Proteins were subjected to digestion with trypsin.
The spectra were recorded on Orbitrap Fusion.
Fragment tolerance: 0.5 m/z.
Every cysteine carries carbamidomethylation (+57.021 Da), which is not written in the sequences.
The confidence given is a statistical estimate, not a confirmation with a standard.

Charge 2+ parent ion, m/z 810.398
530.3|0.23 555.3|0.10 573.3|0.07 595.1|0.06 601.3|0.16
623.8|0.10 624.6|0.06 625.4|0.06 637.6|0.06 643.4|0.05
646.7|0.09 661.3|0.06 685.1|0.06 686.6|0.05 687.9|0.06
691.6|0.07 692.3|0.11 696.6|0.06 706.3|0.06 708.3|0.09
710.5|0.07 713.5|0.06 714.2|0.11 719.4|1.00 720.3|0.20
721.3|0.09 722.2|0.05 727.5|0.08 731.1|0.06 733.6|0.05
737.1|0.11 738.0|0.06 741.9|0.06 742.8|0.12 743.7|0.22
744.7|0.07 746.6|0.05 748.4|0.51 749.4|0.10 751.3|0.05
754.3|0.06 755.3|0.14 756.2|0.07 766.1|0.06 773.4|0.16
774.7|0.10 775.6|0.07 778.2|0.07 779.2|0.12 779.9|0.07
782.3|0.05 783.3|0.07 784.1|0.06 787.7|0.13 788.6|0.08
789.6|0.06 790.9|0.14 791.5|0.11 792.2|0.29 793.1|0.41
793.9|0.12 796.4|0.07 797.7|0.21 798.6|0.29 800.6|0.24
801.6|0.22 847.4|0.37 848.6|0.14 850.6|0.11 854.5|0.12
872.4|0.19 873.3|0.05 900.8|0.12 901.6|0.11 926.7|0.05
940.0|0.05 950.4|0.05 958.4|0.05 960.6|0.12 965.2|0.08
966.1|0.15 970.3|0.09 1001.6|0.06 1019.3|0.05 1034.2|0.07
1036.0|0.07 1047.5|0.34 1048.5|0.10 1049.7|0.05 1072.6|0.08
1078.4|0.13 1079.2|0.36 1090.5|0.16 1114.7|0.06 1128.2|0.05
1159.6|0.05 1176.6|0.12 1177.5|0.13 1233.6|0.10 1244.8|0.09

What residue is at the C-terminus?
The residue is histidine (H).

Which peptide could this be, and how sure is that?
SLDAGESIVFASSLSH
Conf.: confident, 99%

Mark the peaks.
y(5) (530.3); b(6)-H2O (555.3); b(6) (573.3); y(6) (601.3); y(7) (748.4); y(7) isotope (749.4); b(8)-H2O (755.3); b(8)-H2O isotope (756.2); b(8) (773.4); y(8) (847.4); y(8) isotope (848.6); b(9)-H2O (854.5); b(9) (872.4); b(9) isotope (873.3); y(9) (960.6); y(10) (1047.5); y(10) isotope (1048.5); b(11)-H2O (1072.6); b(11) (1090.5); b(12)-H2O (1159.6); y(11) (1176.6); b(12) (1177.5); y(12) (1233.6)

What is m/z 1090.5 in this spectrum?
At m/z 1090.5: b(11), corresponding to the first 11 residues (SLDAGESIVFA), charge 1+.